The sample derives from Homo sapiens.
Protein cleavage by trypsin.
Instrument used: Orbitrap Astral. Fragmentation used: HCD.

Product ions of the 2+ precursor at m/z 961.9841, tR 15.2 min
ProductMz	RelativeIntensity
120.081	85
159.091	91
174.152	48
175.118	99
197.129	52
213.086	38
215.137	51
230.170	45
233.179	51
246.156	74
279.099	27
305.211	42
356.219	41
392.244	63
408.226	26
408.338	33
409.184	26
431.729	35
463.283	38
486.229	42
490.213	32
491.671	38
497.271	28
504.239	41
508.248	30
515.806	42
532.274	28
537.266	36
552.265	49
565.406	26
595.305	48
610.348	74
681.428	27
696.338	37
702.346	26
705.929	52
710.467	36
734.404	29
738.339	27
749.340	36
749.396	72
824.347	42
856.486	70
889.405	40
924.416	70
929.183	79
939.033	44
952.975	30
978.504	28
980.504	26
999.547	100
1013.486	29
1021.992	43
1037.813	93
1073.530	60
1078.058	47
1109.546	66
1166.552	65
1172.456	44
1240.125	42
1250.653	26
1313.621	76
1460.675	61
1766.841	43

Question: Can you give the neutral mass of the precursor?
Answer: Take the m/z, subtract 1.00728, multiply what remains by 2, and you get 1921.954 Da.

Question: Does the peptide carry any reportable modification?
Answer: Modified: yes (a TMTpro tag on the N-terminus).

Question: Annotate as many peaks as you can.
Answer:
175.12,y1 +R
246.16,y2 +A
504.24,y4 +EE
738.34,y6 +FS
924.42,y7 +W
1166.55,y9 +LE
1313.62,y10 +F
1460.68,y11 +F
392.24,b1 +[TMTpro]-S
463.28,b2 +A
610.35,b3 +F
999.55,b6 +FLE
486.23,y4-H2O
952.98,parent-H2O²⁺
408.23,int(FFL)
537.27,int(FFLE)
120.08,immonium F
159.09,immonium W
305.21,whole tag

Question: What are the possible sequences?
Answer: [TMTpro]-SAFFLEWFSEEAR - very high

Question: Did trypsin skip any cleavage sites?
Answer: The peptide contains none.

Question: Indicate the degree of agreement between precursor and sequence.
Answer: Computed m/z 961.9840, giving +0.1 ppm error.